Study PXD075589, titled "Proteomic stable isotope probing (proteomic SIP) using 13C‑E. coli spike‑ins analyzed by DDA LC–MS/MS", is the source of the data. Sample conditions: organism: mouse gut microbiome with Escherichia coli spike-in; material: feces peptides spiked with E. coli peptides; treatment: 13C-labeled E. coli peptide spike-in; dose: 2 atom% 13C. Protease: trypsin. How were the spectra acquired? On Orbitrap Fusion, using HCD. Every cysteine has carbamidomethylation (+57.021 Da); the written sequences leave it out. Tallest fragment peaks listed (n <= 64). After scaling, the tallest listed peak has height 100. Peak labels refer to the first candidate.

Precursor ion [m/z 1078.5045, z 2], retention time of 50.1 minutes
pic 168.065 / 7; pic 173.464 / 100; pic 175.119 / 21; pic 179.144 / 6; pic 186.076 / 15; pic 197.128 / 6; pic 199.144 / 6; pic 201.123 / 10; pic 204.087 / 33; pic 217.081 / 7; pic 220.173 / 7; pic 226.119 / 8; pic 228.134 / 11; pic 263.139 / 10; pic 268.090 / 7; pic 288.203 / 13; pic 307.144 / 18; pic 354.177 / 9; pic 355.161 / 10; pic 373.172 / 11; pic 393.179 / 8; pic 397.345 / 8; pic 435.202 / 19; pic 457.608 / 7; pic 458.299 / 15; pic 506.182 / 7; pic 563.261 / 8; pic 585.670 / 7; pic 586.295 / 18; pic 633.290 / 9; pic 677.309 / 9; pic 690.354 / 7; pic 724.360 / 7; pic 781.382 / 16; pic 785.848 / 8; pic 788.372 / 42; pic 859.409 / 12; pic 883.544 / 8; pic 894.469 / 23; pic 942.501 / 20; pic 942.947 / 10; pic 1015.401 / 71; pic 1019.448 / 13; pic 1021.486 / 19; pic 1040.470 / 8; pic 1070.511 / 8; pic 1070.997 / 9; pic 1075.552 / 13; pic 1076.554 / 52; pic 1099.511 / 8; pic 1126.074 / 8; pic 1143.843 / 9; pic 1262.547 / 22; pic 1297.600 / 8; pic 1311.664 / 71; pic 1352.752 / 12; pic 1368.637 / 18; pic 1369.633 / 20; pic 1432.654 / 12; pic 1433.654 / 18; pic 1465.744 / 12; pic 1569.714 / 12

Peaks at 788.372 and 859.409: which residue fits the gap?
Gap 71.037: alanine (A), residue mass 71.037.

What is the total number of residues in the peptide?
20 residues.

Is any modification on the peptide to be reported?
No, none to report.

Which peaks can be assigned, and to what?
y2	307.144
y4	435.202
y5	563.261
y7	788.372
y8	859.409
y9	1019.448
y11	1262.547
y13	1432.654
y14	1569.714
b4	373.172
b7	724.360
b8	781.382
b9	894.469
b12	1297.600
b13	1368.637
b4-H2O	355.161
a2	201.123
GIG internal	228.134
PQQ internal	354.177
b13 isotope	1369.633
y13 isotope	1433.654

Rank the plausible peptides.
#1 DISGLTHGIGWCAPQQGACK	0.99

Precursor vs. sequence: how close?
The error is +0.3 ppm relative to the theoretical m/z of 1078.5042.